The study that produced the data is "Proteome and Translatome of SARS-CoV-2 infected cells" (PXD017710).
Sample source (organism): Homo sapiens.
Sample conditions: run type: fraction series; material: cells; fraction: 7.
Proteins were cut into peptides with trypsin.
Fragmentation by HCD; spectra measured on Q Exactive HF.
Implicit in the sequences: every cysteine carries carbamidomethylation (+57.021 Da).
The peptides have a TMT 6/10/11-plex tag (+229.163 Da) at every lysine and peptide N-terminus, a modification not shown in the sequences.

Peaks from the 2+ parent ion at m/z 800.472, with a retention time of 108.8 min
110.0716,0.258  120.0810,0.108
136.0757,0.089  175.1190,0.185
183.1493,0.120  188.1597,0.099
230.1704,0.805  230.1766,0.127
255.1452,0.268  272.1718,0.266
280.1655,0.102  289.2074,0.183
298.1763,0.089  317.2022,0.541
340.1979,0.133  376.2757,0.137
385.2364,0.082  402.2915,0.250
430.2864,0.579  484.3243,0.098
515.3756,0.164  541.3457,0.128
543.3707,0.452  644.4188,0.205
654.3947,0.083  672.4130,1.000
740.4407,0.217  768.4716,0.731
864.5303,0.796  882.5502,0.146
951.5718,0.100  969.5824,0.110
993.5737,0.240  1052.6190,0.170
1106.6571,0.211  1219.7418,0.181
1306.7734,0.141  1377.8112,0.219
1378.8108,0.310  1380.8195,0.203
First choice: SLIEPISM(+15.99)IVPR (confidence 99%)
Modified residues: oxidation on M8; Calculated monoisotopic mass: 1598.9269 Da; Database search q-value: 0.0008; Organism: Homo sapiens; Measured neutral mass: 1598.929 Da; Residues whose order the peaks leave open: P5-I6, I9-V10
Annotation: y1 175.1190, tag ion 230.1704, y2-NH3 255.1452, y2 272.1718, int PIS-H2O 280.1655, a1 289.2074, int PIS 298.1763, b1 317.2022, a2 402.2915, b2 430.2864, y4 484.3243, a3 515.3756, b3 543.3707, a4 644.4188, y6-CH4SO 654.3947, b4 672.4130, precursor-CH4SO^2 768.4716, y8-CH4SO 864.5303, b6 882.5502, b7-H2O 951.5718, b7 969.5824, y9-CH4SO 993.5737, b8-CH4SO 1052.6190, y10-CH4SO 1106.6571, y11-CH4SO 1219.7418